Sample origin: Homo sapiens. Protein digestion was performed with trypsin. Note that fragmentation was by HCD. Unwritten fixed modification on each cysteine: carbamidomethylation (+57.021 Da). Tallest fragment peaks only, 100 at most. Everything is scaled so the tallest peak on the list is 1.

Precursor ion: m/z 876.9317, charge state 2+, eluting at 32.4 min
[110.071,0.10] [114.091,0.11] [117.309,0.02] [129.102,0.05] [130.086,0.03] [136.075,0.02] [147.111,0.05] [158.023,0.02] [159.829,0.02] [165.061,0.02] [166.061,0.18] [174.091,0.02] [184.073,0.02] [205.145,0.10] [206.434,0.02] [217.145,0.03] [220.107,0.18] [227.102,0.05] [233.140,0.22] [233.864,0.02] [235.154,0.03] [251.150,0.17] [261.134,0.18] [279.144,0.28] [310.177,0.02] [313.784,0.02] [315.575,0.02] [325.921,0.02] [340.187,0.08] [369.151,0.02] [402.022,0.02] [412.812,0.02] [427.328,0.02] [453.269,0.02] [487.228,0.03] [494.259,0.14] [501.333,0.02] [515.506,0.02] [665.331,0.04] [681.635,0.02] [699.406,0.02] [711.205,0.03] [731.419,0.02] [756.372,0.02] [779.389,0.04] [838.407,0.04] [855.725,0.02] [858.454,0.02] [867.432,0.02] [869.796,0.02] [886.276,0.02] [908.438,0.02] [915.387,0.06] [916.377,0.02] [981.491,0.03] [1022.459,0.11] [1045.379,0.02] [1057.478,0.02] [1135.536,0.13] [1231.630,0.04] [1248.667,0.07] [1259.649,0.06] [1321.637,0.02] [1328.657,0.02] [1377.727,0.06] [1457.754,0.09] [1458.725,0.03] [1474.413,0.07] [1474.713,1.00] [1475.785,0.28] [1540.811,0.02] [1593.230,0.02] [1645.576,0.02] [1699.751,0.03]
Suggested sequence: [+42.0106]-VHPEIINENGNPSYK (99%)
Mods: acetylation on the N-terminus
Monoisotopic mass: 1751.8479 Da
Error: +0.6 ppm
Bonds covered: 7 of 14
Protein: Thioredoxin domain-containing protein 12 (TXNDC12, O95881)
Fragment matches: H immonium = 110.071, a1 = 114.091, y1-H2O = 129.102, y1-NH3 = 130.086, Y immonium = 136.075, y1 = 147.111, int. PE = 227.102, a2 = 251.150, b2-H2O = 261.134, b2 = 279.144, y2 = 310.177, int. PEI = 340.187, int. PEII = 453.269, b4-H2O = 487.228, y4 = 494.259, y6 = 665.331, b6 = 731.419, y9 = 1022.459, y10 = 1135.536, y13 = 1474.713